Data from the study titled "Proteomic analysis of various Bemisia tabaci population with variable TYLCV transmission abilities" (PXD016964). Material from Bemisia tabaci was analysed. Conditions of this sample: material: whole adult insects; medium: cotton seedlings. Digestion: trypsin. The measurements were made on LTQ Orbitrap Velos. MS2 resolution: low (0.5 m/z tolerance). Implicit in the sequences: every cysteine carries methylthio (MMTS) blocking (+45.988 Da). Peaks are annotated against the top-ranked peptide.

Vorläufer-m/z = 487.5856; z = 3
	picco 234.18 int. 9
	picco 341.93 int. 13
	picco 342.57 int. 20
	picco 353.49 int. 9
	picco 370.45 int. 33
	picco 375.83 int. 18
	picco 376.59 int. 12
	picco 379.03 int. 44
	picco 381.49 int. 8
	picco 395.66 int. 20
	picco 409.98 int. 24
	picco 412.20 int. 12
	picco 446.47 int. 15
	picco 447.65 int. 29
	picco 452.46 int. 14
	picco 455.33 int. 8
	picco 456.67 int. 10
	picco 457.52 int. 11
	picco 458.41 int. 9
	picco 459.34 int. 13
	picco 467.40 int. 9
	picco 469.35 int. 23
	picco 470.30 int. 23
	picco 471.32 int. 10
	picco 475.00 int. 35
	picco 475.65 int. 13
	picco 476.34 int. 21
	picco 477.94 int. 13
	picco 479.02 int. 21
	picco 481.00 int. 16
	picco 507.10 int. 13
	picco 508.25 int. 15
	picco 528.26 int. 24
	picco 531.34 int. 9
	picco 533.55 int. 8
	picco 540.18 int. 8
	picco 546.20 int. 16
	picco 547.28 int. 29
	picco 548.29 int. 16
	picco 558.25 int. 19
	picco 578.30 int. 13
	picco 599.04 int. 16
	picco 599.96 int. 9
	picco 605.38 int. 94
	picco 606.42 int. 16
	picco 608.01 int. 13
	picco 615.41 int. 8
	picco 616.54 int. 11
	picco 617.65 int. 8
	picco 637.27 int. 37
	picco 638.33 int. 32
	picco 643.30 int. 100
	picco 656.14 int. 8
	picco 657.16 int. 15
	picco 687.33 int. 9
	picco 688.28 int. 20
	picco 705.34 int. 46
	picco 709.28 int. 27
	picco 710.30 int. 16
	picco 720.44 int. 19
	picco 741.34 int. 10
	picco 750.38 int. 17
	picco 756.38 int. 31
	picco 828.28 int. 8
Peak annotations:
234.18	y2
379.03	y6^2
409.98	b8^2
452.46	y7^2
467.40	b9^2
481.00	y8^2
528.26	y4
531.34	y9^2
540.18	b6-18
558.25	b6
605.38	b11-18^2
643.30	y5
705.34	b7
756.38	y6
Peptide: ANLTTGFIDFFSK
P(correct): 99%
Other candidates: none
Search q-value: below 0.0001; Source protein: Fatty acid desaturase domain-containing protein (BEMITA_LOCUS9699, A0A9P0ADX2); Protein positions: 296-308; Protein's organism: Bemisia tabaci; Neutral mass: 1459.735 Da; Residues whose order the peaks leave open: A1-T4, S12-K13